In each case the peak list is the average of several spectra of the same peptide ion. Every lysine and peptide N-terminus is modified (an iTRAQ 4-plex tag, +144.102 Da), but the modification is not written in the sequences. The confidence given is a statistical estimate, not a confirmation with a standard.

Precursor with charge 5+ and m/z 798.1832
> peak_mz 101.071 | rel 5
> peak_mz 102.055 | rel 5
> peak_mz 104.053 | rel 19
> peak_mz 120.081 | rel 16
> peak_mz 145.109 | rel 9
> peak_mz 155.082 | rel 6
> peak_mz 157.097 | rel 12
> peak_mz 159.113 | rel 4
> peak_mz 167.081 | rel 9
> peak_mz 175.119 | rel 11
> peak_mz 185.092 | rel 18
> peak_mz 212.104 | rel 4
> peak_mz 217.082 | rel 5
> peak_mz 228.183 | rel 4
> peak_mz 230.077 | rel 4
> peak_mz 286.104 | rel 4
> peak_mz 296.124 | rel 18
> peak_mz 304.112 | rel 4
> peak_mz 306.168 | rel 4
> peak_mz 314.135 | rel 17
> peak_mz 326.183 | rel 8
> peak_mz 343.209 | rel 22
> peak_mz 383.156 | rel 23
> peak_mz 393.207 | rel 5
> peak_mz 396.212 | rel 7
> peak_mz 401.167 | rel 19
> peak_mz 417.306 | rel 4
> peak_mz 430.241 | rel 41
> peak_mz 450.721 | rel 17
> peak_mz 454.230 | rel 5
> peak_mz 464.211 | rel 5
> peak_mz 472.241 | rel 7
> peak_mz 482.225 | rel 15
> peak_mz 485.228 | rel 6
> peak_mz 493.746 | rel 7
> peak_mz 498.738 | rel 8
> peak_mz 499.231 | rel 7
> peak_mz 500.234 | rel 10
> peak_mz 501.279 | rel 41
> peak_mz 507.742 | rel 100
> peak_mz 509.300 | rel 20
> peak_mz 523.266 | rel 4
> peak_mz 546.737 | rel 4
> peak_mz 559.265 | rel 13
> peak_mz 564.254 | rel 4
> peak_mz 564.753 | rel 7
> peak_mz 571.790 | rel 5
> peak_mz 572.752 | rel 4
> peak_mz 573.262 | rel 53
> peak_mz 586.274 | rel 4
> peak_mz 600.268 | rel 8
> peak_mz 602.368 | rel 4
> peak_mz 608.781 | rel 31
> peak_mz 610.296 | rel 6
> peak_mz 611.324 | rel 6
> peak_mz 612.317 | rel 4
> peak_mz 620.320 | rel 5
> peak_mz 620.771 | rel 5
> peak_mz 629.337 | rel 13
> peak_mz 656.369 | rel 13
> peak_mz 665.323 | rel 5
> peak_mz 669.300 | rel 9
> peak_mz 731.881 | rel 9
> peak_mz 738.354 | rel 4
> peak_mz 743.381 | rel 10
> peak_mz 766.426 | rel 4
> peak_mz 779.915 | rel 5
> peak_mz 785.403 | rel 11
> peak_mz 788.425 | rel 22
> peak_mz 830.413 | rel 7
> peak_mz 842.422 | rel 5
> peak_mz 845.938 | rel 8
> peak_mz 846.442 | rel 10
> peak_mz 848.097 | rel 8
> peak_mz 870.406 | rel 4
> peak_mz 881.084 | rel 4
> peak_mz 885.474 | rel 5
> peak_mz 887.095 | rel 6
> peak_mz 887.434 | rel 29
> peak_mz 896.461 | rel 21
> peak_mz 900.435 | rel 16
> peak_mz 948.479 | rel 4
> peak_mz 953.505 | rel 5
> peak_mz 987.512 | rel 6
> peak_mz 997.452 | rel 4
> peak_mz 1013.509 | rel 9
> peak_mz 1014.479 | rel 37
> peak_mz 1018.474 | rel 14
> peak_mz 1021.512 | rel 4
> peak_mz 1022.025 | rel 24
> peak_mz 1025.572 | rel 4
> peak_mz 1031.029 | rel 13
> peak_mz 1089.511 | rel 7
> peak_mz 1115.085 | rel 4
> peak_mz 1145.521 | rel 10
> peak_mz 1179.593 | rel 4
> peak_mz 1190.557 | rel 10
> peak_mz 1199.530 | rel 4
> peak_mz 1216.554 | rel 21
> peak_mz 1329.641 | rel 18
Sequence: HNLFEDNMALPSESVSS[+79.9663]LTDLKTAMGSNQASPAR (60%) / HNLFEDNMALPSESVS[+79.9663]SLTDLKTAMGSNQASPAR (20%) / HNLFEDNMALPSES[+79.9663]VSSLTDLKTAMGSNQASPAR (5%) / HNLFEDNMALPS[+79.9663]ESVSSLTDLKTAMGSNQASPAR (5%)
The peaks do not settle the modification site.
Protein match: Protein Niban 1 (Niban1, Q3UW53)
Residues: 565-598
Species: Mus musculus
Peak assignments, taking the likeliest candidate:
175.119: y1 +R
343.209: y3 +PA
430.241: y4 +S
501.279: y5 +A
629.337: y6 +Q
743.381: y7 +N
830.413: y8 +S
887.434: y9 +G
1018.474: y10 +M
1089.511: y11 +A
1190.557: y12 +T
731.881: y13^2+ +K
788.425: y14^2+ +L
845.938: y15^2+ +D
896.461: y16^2+ +T
396.212: b2 +HN
509.300: b3 +L
656.369: b4 +F
785.403: b5 +E
393.207: b5^2+
900.435: b6 +D
450.721: b6^2+
1014.479: b7 +N
507.742: b7^2+
1145.521: b8 +M
573.262: b8^2+
1216.554: b9 +A
608.781: b9^2+
1329.641: b10 +L
665.323: b10^2+
326.183: y3-NH3
611.324: y6-H2O
306.168: y6-H2O^2+
870.406: y9-NH3
779.915: y14-NH3^2+
987.512: y18-H3PO4^2+
1031.029: y19-H3PO4^2+
997.452: b7-NH3
498.738: b7-H2O^2+
499.231: b7-NH3^2+
564.254: b8-H2O^2+
564.753: b8-NH3^2+
1199.530: b9-NH3
600.268: b9-NH3^2+
157.097: PS-CO internal
167.081: PS-H2O internal
185.092: PS internal
217.082: SE internal
230.077: DN internal
286.104: SES-H2O internal
296.124: PSE-H2O internal
304.112: SES internal
314.135: PSE internal
401.167: PSES internal
500.234: PSESV internal
602.368: TDLK internal
101.071: immonium Q
102.055: immonium E
104.053: immonium M
120.081: immonium F
145.109: whole tag
612.317: y6-H2O isotope
846.442: y15^2+ isotope

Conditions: Origin (species): Mus musculus. These are HCD spectra.